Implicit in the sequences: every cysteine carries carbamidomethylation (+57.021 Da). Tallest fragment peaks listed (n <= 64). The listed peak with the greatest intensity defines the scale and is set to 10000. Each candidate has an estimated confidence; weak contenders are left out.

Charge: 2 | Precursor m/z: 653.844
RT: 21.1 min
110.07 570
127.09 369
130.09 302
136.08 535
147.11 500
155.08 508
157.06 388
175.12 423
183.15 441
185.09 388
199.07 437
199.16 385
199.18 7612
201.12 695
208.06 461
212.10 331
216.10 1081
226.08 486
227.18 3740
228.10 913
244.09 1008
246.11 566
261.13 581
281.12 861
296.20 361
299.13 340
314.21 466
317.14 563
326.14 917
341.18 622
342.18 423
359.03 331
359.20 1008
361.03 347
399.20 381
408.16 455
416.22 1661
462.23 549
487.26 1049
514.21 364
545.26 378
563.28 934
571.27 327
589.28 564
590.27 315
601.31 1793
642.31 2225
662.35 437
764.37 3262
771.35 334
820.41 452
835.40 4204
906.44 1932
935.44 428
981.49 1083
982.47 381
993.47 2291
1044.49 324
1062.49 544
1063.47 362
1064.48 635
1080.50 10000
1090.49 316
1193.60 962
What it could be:
  ILSSAAYNAGPSR [0.99]
Calculated mass: 1305.6677 Da
Matched intensity: 70%
Bond coverage: 11 of 12
Order taken from the database: P11-S12
What each peak is: 127.09 internal-GP-28, 136.08 imm Y, 155.08 internal-GP, 175.12 y1, 185.09 internal-PS, 199.18 a2, 201.12 internal-LS, 227.18 b2, 228.10 internal-SSA-18, 246.11 internal-SSA, 296.20 b3-18, 314.21 b3, 317.14 internal-SSAA, 342.18 y3-17, 359.20 y3, 399.20 y4-17, 416.22 y4, 487.26 y5, 601.31 y6, 764.37 y7, 820.41 b8, 835.40 y8, 906.44 y9, 993.47 y10, 1062.49 y11-18, 1063.47 y11-17, 1080.50 y11, 1193.60 y12

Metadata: The protein sample was treated with trypsin for digestion. Run on Q Exactive, fragmented with HCD.